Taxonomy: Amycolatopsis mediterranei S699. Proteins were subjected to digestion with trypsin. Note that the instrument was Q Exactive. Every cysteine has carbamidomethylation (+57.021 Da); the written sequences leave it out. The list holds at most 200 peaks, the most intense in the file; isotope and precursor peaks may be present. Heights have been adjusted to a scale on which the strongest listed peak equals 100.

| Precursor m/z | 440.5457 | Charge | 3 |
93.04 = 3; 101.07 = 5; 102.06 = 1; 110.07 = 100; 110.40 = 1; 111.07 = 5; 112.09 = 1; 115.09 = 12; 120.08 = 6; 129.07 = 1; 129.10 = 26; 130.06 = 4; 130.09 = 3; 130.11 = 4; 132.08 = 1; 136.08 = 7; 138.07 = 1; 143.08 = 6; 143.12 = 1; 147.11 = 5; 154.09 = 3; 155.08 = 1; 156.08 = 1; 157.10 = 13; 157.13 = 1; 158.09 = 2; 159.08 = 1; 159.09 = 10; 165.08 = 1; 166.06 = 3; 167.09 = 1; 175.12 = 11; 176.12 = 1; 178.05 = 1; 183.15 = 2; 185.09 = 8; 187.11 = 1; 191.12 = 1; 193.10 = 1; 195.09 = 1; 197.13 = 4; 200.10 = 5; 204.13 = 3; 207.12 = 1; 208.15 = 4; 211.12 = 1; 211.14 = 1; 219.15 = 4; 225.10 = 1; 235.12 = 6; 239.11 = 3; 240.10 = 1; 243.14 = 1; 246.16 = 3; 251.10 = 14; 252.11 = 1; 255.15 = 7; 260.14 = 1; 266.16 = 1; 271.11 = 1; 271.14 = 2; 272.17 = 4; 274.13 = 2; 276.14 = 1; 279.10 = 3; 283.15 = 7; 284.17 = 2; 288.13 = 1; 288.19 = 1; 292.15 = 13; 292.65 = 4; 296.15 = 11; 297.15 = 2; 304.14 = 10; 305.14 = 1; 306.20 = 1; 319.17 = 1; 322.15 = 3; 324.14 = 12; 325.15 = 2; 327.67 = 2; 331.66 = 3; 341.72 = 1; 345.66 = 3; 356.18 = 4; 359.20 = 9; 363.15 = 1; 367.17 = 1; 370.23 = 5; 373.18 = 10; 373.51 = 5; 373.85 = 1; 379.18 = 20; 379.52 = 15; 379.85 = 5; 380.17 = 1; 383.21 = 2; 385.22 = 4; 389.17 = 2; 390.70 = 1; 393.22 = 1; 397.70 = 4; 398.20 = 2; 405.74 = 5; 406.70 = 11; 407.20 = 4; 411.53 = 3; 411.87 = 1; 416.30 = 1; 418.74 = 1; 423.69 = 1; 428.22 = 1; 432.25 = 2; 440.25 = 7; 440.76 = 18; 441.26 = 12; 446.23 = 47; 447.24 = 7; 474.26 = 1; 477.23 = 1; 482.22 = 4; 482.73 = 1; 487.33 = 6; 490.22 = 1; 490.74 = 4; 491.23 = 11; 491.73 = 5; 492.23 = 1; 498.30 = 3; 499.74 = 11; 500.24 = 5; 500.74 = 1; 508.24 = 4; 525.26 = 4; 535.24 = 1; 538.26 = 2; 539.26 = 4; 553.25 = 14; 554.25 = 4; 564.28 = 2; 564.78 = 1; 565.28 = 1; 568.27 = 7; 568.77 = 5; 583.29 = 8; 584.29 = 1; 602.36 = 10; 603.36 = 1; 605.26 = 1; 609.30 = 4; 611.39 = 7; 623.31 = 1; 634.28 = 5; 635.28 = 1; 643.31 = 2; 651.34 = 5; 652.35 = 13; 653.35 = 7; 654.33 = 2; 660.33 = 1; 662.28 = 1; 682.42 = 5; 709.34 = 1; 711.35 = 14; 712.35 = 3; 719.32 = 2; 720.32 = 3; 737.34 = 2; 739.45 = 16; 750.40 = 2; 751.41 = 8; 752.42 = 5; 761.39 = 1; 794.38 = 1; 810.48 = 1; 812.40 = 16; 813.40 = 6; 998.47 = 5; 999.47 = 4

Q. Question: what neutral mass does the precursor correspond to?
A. Result 1318.615 Da; calc: (m/z − 1.00728) × 3.

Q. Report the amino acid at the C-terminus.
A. It is arginine (R).

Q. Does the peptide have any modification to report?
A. No, there is none to report.

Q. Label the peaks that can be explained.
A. [(175.12, "y1 +R"), (272.17, "y2 +P"), (359.20, "y3 +S"), (446.23, "y4 +S"), (583.29, "y5 +H"), (292.15, "y5++"), (654.33, "y6 +A"), (327.67, "y6++"), (711.35, "y7 +G"), (356.18, "y7++"), (812.40, "y8 +T"), (406.70, "y8++"), (998.47, "y9 +W"), (499.74, "y9++"), (568.27, "y10++ +H"), (379.18, "y10+++"), (411.53, "y11+++ +P"), (185.09, "b2 +SP"), (322.15, "b3 +H"), (737.34, "b7"), (158.09, "y1-NH3"), (255.15, "y2-NH3"), (428.22, "y4-H2O"), (565.28, "y5-H2O"), (283.15, "y5-H2O++"), (794.38, "y8-H2O"), (397.70, "y8-H2O++"), (490.74, "y9-H2O++"), (491.23, "y9-NH3++"), (304.14, "b3-H2O"), (490.22, "b4-H2O"), (719.32, "b7-H2O"), (157.10, "a2"), (709.34, "a7"), (101.07, "int(GA-CO)"), (129.07, "int(GA)"), (159.08, "int(TG)"), (207.12, "int(PH-CO)"), (225.10, "int(HS)"), (235.12, "int(PH)"), (260.14, "int(WT-CO)"), (288.13, "int(WT)"), (296.15, "int(HW-CO)"), (324.14, "int(HW)"), (367.17, "int(TGAH)"), (110.07, "immonium H"), (112.09, "immonium R-NH3"), (159.09, "immonium W"), (111.07, "immonium H iso1"), (176.12, "y1 iso1"), (292.65, "y5++ iso1"), (297.15, "int(HW-CO) iso1"), (305.14, "b3-H2O iso1"), (325.15, "int(HW) iso1"), (379.52, "y10+++ iso1"), (379.85, "y10+++ iso2"), (407.20, "y8++ iso1"), (411.87, "y11+++ iso1"), (447.24, "y4 iso1"), (491.73, "y9-NH3++ iso1"), (492.23, "y9-NH3++ iso2"), (500.24, "y9++ iso1"), (500.74, "y9++ iso2"), (568.77, "y10++ iso1"), (584.29, "y5 iso1"), (712.35, "y7 iso1"), (813.40, "y8 iso1"), (999.47, "y9 iso1")]

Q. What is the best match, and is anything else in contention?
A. SPHWTGAHSSPR
Confidence: very strong